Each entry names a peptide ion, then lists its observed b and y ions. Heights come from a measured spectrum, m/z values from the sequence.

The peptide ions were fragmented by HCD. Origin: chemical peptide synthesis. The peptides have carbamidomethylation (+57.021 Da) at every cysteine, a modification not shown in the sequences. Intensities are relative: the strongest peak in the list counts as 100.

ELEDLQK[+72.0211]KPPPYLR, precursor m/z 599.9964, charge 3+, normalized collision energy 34
175.119 28 y1+
243.134 8 b2+
288.203 3 y2+
323.190 5 y5++
371.716 11 y6++
435.763 4 y7++
451.266 1 y3+
487.203 1 b4+
535.821 3 y8++
548.319 13 y4+
645.372 27 y5+
656.393 7 y10++
713.906 7 y11++
742.425 100 y6+
778.428 10 y12++
870.520 14 y7+
1070.636 5 y8+
1198.694 2 y9+

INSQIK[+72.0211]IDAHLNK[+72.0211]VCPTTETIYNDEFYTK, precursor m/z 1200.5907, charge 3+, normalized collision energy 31
147.113 22 y1+
228.134 36 b2+
315.166 39 b3+
443.225 39 b4+
528.290 24 b9++
556.309 15 b5+
558.292 18 y4+
687.335 43 y5+
756.425 17 b6+
802.362 26 y6+
810.441 100 b13++
859.975 6 b14++
861.399 46 y14++
869.509 3 b7+
916.405 9 y7+
939.991 4 b15++
1079.468 66 y8+
1148.028 8 y18++
1192.552 72 y9+
1192.632 50 b10+
1293.600 21 y10+
1305.716 23 b11+
1619.875 4 b13+
1718.944 14 b14+
1721.791 38 y14+

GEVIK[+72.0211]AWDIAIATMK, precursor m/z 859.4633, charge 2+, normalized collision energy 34
147.113 27 y1+
187.071 54 b2+
278.153 14 y2+
286.140 100 b3+
379.201 20 y3+
399.224 20 b4+
450.238 44 y4+
563.322 27 y5+
634.359 23 y6+
670.366 6 b12++
670.377 6 b6+
747.443 15 y7+
862.470 24 y8+
1048.550 50 y9+
1119.587 56 y10+
1319.703 36 y11+
1432.787 9 y12+